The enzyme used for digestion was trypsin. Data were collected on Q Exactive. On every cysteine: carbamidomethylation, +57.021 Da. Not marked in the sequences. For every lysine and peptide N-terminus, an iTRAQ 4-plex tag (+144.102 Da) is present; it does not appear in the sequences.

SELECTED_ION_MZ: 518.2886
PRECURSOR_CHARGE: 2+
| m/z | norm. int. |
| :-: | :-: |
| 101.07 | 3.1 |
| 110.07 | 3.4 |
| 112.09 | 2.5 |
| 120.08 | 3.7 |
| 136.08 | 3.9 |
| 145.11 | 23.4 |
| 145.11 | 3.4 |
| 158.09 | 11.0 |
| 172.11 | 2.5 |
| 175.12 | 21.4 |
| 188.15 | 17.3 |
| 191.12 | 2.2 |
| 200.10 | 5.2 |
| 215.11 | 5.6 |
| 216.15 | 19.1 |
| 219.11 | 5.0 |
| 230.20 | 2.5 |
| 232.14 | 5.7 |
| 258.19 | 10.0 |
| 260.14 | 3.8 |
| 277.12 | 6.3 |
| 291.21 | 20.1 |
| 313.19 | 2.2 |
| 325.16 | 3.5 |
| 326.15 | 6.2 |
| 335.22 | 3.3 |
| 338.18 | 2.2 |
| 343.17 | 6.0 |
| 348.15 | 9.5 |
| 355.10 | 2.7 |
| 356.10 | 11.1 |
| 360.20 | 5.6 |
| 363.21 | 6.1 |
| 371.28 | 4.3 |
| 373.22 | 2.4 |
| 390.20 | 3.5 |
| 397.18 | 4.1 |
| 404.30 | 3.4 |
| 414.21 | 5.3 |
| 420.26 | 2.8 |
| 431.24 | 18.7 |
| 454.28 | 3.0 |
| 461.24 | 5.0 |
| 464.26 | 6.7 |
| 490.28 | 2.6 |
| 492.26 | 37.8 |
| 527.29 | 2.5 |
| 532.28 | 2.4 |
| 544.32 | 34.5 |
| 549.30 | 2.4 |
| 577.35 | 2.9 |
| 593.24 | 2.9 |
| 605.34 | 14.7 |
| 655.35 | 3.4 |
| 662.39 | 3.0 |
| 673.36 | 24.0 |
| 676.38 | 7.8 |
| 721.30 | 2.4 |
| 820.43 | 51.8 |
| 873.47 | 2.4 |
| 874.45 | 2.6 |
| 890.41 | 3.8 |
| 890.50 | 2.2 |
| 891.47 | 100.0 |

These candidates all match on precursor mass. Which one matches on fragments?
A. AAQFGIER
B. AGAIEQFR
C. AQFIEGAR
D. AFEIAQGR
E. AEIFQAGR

(D)
b and y ions matched: 3 for A, 3 for B, 3 for C, 12 for D and 6 for E.

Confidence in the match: 0.99
Peak identities: {"175.12": "y1", "232.14": "y2", "360.20": "y3", "431.24": "y4", "544.32": "y5", "673.36": "y6", "820.43": "y7", "216.15": "b1", "363.21": "b2", "492.26": "b3", "605.34": "b4", "676.38": "b5", "158.09": "y1-NH3", "215.11": "y2-NH3", "343.17": "y3-NH3", "414.21": "y4-NH3", "527.29": "y5-NH3", "655.35": "y6-H2O", "188.15": "a1", "335.22": "a2", "464.26": "a3", "577.35": "a4", "172.11": "internal AQ-CO", "200.10": "internal AQ", "277.12": "internal FE", "313.19": "internal IAQ", "390.20": "internal FEI", "461.24": "internal FEIA", "101.07": "imm. Q", "112.09": "imm. R-NH3", "120.08": "imm. F", "145.11": "cleaved tag"}